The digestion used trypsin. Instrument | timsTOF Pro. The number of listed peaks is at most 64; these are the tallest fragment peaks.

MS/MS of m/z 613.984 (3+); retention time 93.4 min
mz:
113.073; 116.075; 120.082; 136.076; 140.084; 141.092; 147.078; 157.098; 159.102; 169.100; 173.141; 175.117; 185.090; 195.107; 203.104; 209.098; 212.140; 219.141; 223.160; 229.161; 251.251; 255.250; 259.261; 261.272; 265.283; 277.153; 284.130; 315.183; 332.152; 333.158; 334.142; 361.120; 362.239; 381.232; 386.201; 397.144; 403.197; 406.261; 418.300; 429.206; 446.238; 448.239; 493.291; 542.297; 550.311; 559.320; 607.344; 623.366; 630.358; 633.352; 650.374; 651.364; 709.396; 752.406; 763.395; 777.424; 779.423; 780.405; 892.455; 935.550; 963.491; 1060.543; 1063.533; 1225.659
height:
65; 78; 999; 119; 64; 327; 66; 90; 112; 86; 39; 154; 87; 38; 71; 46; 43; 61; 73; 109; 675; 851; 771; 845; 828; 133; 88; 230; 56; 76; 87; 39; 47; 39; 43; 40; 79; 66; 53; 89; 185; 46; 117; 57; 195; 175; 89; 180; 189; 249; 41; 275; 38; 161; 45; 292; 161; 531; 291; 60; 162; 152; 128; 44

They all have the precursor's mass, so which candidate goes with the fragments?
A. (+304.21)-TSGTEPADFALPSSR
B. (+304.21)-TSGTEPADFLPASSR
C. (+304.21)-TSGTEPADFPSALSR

The peptide is (+304.21)-TSGTEPADFALPSSR (A). b and y ions matched to peaks: 14 for A, 12 for B and 12 for C.

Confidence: 0.99
Peak labels:
175.12,y1 +R
446.24,y4 +PSS
559.32,y5 +L
630.36,y6 +A
777.42,y7 +F
892.46,y8 +D
963.49,y9 +A
1060.54,y10 +P
406.26,b1 +(+304.21)-T
493.29,b2 +S
550.31,b3 +G
651.36,b4 +T
780.41,b5 +E
1063.53,b8 +PAD
332.15,y3-NH3
429.21,y4-NH3
542.30,y5-NH3
633.35,b4-H2O
623.37,a4
752.41,a5
334.14,int ADF
120.08,imm F